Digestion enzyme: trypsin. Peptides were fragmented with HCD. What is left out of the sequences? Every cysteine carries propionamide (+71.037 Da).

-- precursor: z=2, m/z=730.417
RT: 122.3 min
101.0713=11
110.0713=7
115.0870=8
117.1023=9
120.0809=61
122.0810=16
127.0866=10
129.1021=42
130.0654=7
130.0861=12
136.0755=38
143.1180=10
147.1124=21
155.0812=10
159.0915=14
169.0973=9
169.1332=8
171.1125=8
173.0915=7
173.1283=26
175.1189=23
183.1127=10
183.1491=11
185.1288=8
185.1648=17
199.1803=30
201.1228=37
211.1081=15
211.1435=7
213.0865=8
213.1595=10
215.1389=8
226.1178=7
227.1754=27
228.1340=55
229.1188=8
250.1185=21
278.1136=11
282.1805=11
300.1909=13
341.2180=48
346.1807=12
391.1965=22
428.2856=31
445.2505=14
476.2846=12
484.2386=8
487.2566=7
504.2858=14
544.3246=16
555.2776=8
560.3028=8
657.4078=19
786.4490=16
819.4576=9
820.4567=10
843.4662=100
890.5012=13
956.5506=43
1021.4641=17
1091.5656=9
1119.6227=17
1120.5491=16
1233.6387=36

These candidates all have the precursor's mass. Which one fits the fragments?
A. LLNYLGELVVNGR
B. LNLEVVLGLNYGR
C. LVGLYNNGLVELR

A fits best. Matched b and y ions stand at 14 for A, 5 for B and 2 for C.

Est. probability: 0.99
Peaks accounted for: 136.0755: immonium Y, 175.1189: y1, 199.1803: a2, 227.1754: b2, 341.2180: b3, 346.1807: y3, 391.1965: LNY internal, 445.2505: y4, 476.2846: a4, 487.2566: b4-NH3, 504.2858: b4, 544.3246: y5, 560.3028: y10 2+, 657.4078: y6, 786.4490: y7, 843.4662: y8, 956.5506: y9, 1119.6227: y10, 1233.6387: y11